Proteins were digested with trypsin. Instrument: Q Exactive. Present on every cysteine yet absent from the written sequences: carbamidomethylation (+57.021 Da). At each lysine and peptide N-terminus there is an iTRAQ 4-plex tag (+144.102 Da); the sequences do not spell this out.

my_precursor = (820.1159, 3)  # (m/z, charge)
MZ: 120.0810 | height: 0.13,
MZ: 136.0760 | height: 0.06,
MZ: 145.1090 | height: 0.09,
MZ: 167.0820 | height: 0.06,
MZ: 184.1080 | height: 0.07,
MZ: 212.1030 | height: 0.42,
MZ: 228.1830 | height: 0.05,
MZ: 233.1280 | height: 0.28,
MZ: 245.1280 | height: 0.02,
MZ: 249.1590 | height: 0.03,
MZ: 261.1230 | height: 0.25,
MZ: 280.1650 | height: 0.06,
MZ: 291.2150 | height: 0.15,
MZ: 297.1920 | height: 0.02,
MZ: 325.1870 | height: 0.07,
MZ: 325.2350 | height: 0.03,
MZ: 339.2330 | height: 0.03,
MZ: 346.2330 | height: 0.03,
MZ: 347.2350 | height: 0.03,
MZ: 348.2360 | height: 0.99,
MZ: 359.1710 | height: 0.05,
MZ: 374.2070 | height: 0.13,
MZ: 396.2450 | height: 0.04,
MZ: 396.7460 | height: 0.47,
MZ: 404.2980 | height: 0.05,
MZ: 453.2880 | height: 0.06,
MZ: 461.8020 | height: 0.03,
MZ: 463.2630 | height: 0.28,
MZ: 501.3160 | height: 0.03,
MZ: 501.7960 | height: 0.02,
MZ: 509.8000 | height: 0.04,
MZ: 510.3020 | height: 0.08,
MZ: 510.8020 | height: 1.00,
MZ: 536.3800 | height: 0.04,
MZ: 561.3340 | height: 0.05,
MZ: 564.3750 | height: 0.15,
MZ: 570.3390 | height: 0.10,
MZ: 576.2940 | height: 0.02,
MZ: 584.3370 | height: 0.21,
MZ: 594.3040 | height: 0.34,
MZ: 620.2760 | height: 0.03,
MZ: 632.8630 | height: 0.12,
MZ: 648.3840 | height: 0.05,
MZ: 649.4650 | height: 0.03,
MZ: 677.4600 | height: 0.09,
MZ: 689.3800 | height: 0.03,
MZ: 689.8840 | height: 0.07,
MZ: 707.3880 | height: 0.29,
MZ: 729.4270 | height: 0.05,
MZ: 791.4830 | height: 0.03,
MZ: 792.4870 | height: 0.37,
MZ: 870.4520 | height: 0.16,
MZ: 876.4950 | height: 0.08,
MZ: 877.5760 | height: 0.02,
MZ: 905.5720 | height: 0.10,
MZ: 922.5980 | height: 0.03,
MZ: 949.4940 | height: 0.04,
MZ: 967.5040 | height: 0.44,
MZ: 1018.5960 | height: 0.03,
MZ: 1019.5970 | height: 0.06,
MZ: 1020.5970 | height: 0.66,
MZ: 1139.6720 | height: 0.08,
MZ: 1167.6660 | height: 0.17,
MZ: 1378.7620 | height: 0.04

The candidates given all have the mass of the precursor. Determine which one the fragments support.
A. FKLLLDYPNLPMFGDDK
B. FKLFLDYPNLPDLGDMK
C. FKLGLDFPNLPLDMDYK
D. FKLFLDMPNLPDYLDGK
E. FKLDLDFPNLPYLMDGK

FKLDLDFPNLPYLMDGK, listed as E.

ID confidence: 0.99
Matched peaks:
- y1, 291.2150
- y2, 348.2360
- y3, 463.2630
- y4, 594.3040
- y5, 707.3880
- y6, 870.4520
- y7, 967.5040
- b2, 564.3750
- b3, 677.4600
- b3^2+, 339.2330
- b4, 792.4870
- b4^2+, 396.7460
- b5, 905.5720
- b5^2+, 453.2880
- b6, 1020.5970
- b6^2+, 510.8020
- b7, 1167.6660
- b7^2+, 584.3370
- b8^2+, 632.8630
- b9, 1378.7620
- b9^2+, 689.8840
- y4-18, 576.2940
- y5-18, 689.3800
- y7-18, 949.4940
- b6-18^2+, 501.7960
- a2, 536.3800
- a3, 649.4650
- a5, 877.5760
- a7, 1139.6720
- int. PN-28, 184.1080
- int. PN, 212.1030
- int. PY-28, 233.1280
- int. FP, 245.1280
- int. PY, 261.1230
- int. PNL, 325.1870
- int. FPN, 359.1710
- int. LPY, 374.2070
- int. KLD, 501.3160
- int. PYLMD, 620.2760
- imm F, 120.0810
- imm Y, 136.0760
- tag ion, 145.1090